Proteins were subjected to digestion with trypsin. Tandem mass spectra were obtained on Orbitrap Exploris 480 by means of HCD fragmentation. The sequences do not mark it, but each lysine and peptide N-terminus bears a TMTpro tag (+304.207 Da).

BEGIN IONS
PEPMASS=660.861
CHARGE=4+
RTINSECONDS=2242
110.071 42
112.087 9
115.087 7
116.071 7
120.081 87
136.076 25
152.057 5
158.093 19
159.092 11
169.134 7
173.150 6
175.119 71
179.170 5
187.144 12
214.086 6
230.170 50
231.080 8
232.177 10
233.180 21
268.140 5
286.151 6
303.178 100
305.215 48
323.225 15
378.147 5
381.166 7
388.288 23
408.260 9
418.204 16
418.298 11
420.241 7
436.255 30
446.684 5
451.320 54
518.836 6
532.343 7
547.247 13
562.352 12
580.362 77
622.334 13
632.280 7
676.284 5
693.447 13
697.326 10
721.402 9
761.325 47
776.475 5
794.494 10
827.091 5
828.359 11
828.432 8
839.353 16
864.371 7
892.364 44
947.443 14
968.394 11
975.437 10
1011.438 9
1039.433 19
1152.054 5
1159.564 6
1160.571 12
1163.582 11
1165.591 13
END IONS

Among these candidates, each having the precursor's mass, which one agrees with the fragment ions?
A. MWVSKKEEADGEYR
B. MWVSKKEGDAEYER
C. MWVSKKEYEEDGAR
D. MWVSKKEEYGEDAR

C, namely MWVSKKEYEEDGAR. For the b and y ions, the match counts are 6 for A, 6 for B, 10 for C and 7 for D.

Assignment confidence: high
Ion assignments: 112.087 (immonium R-NH3) | 136.076 (immonium Y) | 158.093 (y1-NH3+) | 159.092 (immonium W) | 175.119 (y1+) | 286.151 (y3-NH3+) | 303.178 (y3+) | 305.215 (cleaved tag) | 408.260 (a1+) | 418.204 (y4+) | 436.255 (b1+) | 547.247 (y5+) | 622.334 (b2+) | 676.284 (y6+) | 721.402 (b3+) | 839.353 (y7+) | 968.394 (y8+)